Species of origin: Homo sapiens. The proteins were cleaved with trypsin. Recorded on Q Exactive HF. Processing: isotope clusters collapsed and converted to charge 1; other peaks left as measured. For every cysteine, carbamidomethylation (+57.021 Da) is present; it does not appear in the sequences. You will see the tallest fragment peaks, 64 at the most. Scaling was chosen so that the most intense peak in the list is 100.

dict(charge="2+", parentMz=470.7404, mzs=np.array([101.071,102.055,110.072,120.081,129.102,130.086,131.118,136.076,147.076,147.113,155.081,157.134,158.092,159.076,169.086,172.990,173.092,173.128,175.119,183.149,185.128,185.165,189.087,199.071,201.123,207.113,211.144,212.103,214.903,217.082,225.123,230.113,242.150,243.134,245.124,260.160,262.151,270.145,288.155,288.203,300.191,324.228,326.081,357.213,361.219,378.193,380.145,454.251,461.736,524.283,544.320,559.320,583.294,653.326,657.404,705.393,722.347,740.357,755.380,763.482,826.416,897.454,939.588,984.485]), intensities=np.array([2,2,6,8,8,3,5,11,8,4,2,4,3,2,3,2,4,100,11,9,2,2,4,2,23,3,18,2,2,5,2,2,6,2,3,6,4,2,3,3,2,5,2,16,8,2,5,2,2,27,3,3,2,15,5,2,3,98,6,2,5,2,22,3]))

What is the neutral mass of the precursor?
Take the m/z, subtract 1.00728, multiply what remains by 2, and you get 939.466 Da.

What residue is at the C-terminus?
R = arginine.

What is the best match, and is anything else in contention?
SLSEYVSR
Estimated confidence: 0.99

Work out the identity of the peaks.
E immonium (102.06), Y immonium (136.08), y1-NH3 (158.09), a2 (173.13), y1 (175.12), int. SE-CO (189.09), int. SE-H2O (199.07), b2 (201.12), int. SE (217.08), y2-NH3 (245.12), a3 (260.16), y2 (262.15), b3-H2O (270.15), b3 (288.16), y3 (361.22), int. SEY (380.15), precursor-H2O(2+) (461.74), y4 (524.28), y5 (653.33), y6-H2O (722.35), y6 (740.36)

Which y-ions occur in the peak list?
y1, y2, y3, y4, y5 and y6.